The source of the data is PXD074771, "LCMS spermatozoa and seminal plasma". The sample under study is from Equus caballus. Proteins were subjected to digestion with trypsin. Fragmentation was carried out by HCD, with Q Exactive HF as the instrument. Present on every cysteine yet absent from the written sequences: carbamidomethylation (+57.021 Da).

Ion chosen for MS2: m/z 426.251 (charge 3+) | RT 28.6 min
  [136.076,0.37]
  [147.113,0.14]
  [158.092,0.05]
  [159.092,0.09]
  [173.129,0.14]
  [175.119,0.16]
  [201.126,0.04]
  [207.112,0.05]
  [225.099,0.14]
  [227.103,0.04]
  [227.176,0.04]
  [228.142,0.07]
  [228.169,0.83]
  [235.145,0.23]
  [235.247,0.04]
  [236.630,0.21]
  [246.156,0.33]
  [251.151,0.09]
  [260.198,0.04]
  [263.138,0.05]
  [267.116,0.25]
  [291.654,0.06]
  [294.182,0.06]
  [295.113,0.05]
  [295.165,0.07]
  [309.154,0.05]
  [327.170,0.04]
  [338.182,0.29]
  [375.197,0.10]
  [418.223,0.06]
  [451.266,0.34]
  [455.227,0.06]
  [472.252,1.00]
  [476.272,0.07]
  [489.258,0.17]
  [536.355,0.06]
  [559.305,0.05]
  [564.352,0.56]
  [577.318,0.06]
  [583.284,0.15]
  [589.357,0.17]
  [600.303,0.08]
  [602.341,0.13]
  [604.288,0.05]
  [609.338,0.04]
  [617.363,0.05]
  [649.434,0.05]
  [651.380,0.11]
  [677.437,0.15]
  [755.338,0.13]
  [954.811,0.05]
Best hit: SHLLLLQPEAR (near certain)
Modified residues: none; Monoisotopic mass: 1275.7299 Da; Residues whose order the peaks leave open: S1-H2
Assignments: 472.252 [y4]; 564.352 [b5]; 451.266 [b4]; 246.156 [y2]; 338.182 [b3]; 236.630 [y4 2+]; 175.119 [y1]; 583.284 [y5-NH3]; 677.437 [b6]; 225.099 [b2]; 375.197 [y3]; 251.151 [internal HL]; 600.303 [y5]; 455.227 [y4-NH3]; 536.355 [a5]; 291.654 [y5-H2O 2+]; 158.092 [y1-NH3]; 227.103 [internal PE]; 227.176 [internal LL]